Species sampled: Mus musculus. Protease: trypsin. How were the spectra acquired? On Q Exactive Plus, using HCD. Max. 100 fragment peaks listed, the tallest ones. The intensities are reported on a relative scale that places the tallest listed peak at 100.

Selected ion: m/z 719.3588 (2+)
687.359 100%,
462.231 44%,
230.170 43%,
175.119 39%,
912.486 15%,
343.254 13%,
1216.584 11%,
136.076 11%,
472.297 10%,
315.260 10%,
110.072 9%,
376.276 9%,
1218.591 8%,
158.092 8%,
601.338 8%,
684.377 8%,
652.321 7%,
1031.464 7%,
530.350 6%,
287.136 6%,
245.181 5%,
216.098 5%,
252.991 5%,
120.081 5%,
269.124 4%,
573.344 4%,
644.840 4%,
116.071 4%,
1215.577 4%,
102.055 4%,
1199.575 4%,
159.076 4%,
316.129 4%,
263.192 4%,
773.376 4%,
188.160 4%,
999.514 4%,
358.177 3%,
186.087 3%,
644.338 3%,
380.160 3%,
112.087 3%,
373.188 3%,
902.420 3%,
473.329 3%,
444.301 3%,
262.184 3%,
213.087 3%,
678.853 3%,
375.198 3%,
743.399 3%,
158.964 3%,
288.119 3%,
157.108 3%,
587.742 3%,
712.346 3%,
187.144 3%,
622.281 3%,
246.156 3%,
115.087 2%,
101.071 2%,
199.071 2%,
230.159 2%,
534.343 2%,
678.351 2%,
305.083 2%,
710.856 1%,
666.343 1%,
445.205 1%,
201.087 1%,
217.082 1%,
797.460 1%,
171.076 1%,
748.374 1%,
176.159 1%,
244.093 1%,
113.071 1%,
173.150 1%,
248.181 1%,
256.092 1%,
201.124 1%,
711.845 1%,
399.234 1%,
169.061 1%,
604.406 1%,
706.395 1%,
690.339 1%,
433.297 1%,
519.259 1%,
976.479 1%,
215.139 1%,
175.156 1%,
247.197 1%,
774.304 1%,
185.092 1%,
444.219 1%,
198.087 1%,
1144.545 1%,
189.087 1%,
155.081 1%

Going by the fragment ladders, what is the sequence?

The precursor at m/z 719.3588, charge 2+, has a neutral mass of 1436.703 Da.

y series (read from the C-terminus; start 19.018, water plus a proton):
y1 175.119: +156.101 = R
y3 375.198: +200.079 = a mass that would fit A + E
y4 462.231: +87.033 = S
y6 690.339: +228.108 = a mass that would fit D + L/I, or E + V, or M + P
Gap from the last y ion to MH+: 747.37 = residues not identified by this step

For the b series, read from the N-terminus and start from a proton (1.007):
b1 343.254: +342.247 = L/I with the terminal +229.16
b2 472.297: +129.043 = E
b3 601.338: +129.041 = E
b4 748.374: +147.036 = M(+15.99)
b6 976.479: +228.105 = a mass that would fit D + L/I, or E + V, or M + P, or N + N

Partial sequence: [+229.1629]-LEEM[+15.9949]<228.105>S<200.079>R. Read L as L or I.

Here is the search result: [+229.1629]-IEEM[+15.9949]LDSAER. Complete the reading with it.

Gap 228.105 -> LD (228.111)
Gap 200.079 -> AE (200.080)
The peptide's calculated mass is 1436.702 Da.

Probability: 99%
Peak annotations: [(175.119, "y(1)"), (375.198, "y(3)"), (462.231, "y(4)"), (690.339, "y(6)"), (343.254, "b(1)"), (472.297, "b(2)"), (601.338, "b(3)"), (748.374, "b(4)"), (976.479, "b(6)"), (157.108, "y(1)-H2O"), (158.092, "y(1)-NH3"), (287.136, "y(2)-NH3"), (444.219, "y(4)-H2O"), (445.205, "y(4)-NH3"), (773.376, "y(7)-CH4SO"), (902.420, "y(8)-CH4SO"), (1031.464, "y(9)-CH4SO"), (684.377, "b(4)-CH4SO"), (797.460, "b(5)-CH4SO"), (912.486, "b(6)-CH4SO"), (999.514, "b(7)-CH4SO"), (315.260, "a(1)"), (444.301, "a(2)"), (573.344, "a(3)"), (687.359, "prec-CH4SO 2+"), (288.119, "SAE internal"), (102.055, "imm. E"), (112.087, "imm. R-NH3"), (230.170, "intact tag")]